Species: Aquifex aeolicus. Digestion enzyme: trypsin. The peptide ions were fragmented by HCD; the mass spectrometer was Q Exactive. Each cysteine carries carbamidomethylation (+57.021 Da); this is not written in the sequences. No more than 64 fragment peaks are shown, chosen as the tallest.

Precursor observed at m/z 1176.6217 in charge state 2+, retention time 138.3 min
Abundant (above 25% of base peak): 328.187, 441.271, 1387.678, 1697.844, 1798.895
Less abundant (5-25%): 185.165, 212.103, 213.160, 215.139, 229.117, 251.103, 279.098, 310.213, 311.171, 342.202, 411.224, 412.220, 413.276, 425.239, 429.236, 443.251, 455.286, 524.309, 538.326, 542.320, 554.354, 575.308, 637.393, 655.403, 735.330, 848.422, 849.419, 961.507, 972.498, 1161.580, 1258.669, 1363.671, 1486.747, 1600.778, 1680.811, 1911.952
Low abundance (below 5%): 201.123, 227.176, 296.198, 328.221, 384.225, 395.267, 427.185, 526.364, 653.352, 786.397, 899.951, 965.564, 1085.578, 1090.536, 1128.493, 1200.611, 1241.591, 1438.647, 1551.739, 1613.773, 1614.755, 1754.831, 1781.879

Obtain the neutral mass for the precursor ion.
Neutral mass: 2351.229 Da; formula: (m/z − 1.00728) × 2.

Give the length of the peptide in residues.
The peptide has 21 residues.

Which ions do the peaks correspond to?
mz,ion
575.308,y5
735.330,y6 +C
848.422,y7 +L
961.507,y8 +I
1090.536,y9 +E
1161.580,y10 +A
1387.678,y12 +PE
1486.747,y13 +V
1600.778,y14 +N
1697.844,y15 +P
849.419,y15(2+)
1798.895,y16 +T
899.951,y16(2+)
1911.952,y17 +I
213.160,b2 +IV
328.187,b3 +D
441.271,b4 +L
554.354,b5 +I
655.403,b6 +T
965.564,b9 +PNV
1680.811,y15-17
1781.879,y16-17
637.393,b6-18
185.165,a2
413.276,a4
526.364,a5
201.123,int(DL-28)
212.103,int(PN)
215.139,int(IT)
227.176,int(LI)
229.117,int(DL)
310.213,int(LIT-18)
311.171,int(PNV)
328.221,int(LIT)
342.202,int(DLI)
412.220,int(TPNV)
427.185,int(PEAE)
443.251,int(DLIT)
653.352,int(PEAEIL)

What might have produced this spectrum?
IVDLITPNVPEAEILCGEEIK 99%

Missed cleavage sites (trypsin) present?
Count: 0.